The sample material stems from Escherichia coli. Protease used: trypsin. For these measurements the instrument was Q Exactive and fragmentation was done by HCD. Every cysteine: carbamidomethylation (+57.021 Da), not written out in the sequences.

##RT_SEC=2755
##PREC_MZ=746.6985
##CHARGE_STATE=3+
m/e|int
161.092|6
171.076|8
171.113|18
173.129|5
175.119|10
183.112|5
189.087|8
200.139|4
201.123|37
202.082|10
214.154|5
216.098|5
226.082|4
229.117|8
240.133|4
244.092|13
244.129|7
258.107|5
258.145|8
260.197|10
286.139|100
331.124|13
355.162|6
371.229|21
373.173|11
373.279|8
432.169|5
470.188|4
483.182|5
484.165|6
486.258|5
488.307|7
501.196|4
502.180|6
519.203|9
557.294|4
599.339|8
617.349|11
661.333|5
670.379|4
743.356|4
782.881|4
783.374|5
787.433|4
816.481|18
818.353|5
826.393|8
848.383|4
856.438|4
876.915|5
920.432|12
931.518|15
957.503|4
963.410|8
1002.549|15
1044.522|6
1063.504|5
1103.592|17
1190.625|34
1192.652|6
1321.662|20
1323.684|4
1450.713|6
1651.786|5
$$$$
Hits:
1. IGDISTSNEMSTADAKEDLIK, very high
PTMs: none | Error: +0.2 ppm | Intensity explained: 77% | Backbone bonds with an ion: 17 of 20 | From protein: Uncharacterized protein YahO (yahO, P75694) | Protein's organism: Escherichia coli | Precursor neutral mass: 2237.074 Da
Annotated peaks: b3 at 286.139 | internal-IS at 201.123 | y11 at 1190.625 | y12 at 1321.662 | b2 at 171.113 | y7 at 816.481 | y10 at 1103.592 | y9 at 1002.549 | y8 at 931.518 | internal-NE at 244.092 | internal-SNE at 331.124 | y17(2+) at 920.432 | internal-KED at 373.173 | y5 at 617.349 | internal-SN at 202.082 | y2 at 260.197 | y15(2+) at 826.393 | internal-DI at 229.117 | y3 at 373.279 | internal-ST at 189.087 | internal-ST-H2O at 171.076 | y5-H2O at 599.339 | a3 at 258.145 | y4 at 488.307 | internal-ST-CO at 161.092 | internal-KED-H2O at 355.162 | y13 at 1450.713 | internal-IS-CO at 173.129 | internal-NE-CO at 216.098 | y16(2+) at 876.915 | b5 at 486.258 | y12(2+) at 661.333 | internal-TSNE at 432.169 | y15 at 1651.786 | internal-ADA at 258.107 | internal-IS-H2O at 183.112 | internal-NE-H2O at 226.082 | internal-AK at 200.139 | y14(2+) at 782.881